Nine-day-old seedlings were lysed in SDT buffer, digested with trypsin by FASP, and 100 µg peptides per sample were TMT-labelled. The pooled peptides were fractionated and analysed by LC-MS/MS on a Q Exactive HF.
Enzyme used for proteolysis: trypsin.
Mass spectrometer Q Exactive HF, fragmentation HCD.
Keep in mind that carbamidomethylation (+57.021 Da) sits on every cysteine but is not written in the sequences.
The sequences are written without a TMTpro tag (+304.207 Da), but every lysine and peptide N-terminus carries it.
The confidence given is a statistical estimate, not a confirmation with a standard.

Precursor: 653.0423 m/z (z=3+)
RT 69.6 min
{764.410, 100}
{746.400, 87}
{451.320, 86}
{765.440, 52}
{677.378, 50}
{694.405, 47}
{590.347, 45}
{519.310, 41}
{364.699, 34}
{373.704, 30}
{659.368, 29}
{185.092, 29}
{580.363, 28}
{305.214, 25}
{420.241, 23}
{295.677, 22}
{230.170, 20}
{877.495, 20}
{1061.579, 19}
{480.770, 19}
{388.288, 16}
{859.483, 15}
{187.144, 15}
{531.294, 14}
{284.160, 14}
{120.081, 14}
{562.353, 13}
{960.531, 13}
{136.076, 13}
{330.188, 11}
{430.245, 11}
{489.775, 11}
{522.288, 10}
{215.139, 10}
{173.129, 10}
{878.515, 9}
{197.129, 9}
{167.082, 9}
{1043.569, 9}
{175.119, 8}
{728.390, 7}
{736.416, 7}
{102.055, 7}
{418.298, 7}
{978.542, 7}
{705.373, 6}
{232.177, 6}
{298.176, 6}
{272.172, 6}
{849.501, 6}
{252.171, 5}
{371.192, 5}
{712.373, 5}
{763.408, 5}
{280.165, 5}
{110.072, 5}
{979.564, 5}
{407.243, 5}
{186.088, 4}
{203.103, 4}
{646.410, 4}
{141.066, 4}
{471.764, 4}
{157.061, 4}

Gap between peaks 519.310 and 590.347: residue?
With a residue mass of 71.037, alanine (A) matches the gap of 71.037.

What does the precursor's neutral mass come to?
The neutral mass is 1956.105 Da, from (m/z − 1.00728) × 3.

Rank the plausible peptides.
1) DVASSITTIANEK [secure]

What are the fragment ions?
E immonium = 102.055, TT-H2O internal = 185.092, AN internal = 186.088, IT-CO internal = 187.144, IT-H2O internal = 197.129, TT internal = 203.103, IT internal = 215.139, intact tag = 305.214, b1+ = 420.241, y1+ = 451.320, b2+ = 519.310, a3+ = 562.353, y2+ = 580.363, b3+ = 590.347, b4-H2O+ = 659.368, b4+ = 677.378, y3+ = 694.405, a5+ = 736.416, b5-H2O+ = 746.400, b5+ = 764.410, y4+ = 765.440, a6+ = 849.501, b6-H2O+ = 859.483, b6+ = 877.495, b7-H2O+ = 960.531, b7+ = 978.542, b8-H2O+ = 1061.579

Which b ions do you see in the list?
b1, b2, b3, b4, b5, b6 and b7.

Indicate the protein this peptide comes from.
Eukaryotic translation initiation factor 3 subunit J (AT9943_LOCUS4741, A0A7G2E0E5), residues 171 to 183 (shared; other genes: 2).

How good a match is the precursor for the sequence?
The calculated value is m/z 653.0414, and the resulting error is +1.3 ppm.

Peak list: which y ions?
y1, y2, y3 and y4.